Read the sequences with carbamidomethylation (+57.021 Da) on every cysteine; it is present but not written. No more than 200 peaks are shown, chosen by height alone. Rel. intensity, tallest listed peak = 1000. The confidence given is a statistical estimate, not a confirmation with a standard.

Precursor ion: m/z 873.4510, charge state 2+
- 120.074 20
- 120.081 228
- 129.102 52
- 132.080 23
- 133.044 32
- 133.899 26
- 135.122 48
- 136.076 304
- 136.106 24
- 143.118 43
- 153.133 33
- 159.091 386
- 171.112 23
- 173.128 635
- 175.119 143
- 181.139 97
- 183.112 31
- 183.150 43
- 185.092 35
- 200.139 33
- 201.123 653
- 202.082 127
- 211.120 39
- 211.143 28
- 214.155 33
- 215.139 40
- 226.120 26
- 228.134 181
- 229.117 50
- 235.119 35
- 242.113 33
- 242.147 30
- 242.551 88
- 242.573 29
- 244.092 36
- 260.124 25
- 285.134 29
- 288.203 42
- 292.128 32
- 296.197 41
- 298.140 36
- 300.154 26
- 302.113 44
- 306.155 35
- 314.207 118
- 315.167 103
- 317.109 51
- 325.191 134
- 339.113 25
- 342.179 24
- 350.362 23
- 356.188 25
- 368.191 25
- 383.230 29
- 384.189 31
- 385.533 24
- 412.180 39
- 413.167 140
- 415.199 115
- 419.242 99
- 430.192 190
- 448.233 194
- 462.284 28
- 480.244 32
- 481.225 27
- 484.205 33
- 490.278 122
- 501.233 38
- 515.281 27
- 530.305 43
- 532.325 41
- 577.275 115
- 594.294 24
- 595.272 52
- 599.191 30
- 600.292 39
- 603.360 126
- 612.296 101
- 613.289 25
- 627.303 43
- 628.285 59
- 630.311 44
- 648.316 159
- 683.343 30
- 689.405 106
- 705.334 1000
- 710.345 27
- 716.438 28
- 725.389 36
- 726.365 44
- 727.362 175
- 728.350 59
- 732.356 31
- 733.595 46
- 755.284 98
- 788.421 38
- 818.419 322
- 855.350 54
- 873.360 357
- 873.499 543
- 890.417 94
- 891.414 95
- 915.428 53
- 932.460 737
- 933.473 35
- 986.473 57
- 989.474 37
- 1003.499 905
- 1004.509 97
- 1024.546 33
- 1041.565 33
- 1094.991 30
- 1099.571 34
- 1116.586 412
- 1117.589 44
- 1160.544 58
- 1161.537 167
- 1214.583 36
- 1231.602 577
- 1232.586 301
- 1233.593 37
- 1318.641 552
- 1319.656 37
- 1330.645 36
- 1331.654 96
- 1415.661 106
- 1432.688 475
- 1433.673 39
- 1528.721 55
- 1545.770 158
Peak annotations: 175.119 -> y1, 288.203 -> y2, 448.233 -> y3, 577.275 -> y4, 648.316 -> y5, 705.334 -> y6, 818.419 -> y7, 932.460 -> y8, 1003.499 -> y9, 1116.586 -> y10, 1231.602 -> y11, 1318.641 -> y12, 1432.688 -> y13, 1545.770 -> y14, 201.123 -> b2, 314.207 -> b3, 515.281 -> b5, 630.311 -> b6, 1041.565 -> b10, 915.428 -> y8-NH3, 986.473 -> y9-NH3, 1214.583 -> y11-NH3, 1415.661 -> y13-NH3, 183.112 -> b2-H2O, 296.197 -> b3-H2O, 612.296 -> b6-H2O, 613.289 -> b6-NH3, 725.389 -> b7-H2O, 726.365 -> b7-NH3, 173.128 -> a2, 143.118 -> LG-CO internal, 171.112 -> LG internal, 200.139 -> LN-CO internal, 202.082 -> NS internal, 228.134 -> LN internal, 229.117 -> DL internal, 300.154 -> DLA internal, 315.167 -> LNS internal, 317.109 -> NSD internal, 430.192 -> LNSD internal, 133.044 -> C(cam) immonium, 1004.509 -> y9+i, 1117.589 -> y10+i, 1319.656 -> y12+i
Peptide candidates:
#1 SILNSDLANLGAECLR | 0.99
PTMs: only the fixed ones | Formula: C72H124N22O26S | Precursor mass error: +5.5 ppm | Share of listed intensity explained: 59% | Taxon: Homo sapiens | Measured neutral mass: 1744.887 Da

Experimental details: Material from Homo sapiens was analysed. The sample: strain: HCA2-hTert; material: primary fibroblasts; genotype: ATG7 knockout; treatment: heavy SILAC labeling (13C6 Arg, 13C6 Lys); time: 4 days of labeling; medium: SILAC MEM with 15% dialyzed FBS; setting: confluent quiescent culture. Fragmentation technique: HCD.